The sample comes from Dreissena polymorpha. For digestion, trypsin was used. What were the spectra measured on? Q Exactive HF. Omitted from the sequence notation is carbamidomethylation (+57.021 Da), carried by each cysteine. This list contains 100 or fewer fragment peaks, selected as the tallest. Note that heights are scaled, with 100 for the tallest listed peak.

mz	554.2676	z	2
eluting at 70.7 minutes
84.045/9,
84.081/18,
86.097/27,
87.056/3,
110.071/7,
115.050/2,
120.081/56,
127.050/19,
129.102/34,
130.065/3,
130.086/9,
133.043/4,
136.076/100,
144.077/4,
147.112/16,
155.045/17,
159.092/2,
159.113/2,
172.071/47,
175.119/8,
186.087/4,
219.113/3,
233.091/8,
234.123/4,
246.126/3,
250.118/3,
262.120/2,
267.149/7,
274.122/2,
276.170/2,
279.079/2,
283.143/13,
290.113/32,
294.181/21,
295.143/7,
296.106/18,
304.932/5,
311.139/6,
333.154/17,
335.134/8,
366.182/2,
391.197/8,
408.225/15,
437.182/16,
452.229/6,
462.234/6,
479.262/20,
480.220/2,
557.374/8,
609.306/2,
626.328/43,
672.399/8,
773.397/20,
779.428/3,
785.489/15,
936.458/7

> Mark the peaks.
ion	m/z
Imm-Y	136.076
Imm-F	120.081
b2	172.071
y5	626.328
y1-H2O	129.102
y2	294.181
y4	479.262
y6	773.397
Imm-K-NH3	84.081
internal-FAN	333.154
b2-NH3	155.045
y1	147.112
y3	408.225
internal-YF-CO	283.143
y1-NH3	130.086
y3-NH3	391.197
b3	335.134
y7	936.458
internal-FF	295.143
internal-FF-CO	267.149
y4-NH3	462.234
internal-YF	311.139
internal-NF-CO	234.123
a2	144.077
internal-AN	186.087
Imm-N	87.056
internal-FA	219.113
internal-NF	262.120
y5-NH3	609.306
internal-FFAN	480.220
internal-FFA	366.182
y2-H2O	276.170

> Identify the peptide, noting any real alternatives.
GNYFFANFK
Certainty: 99%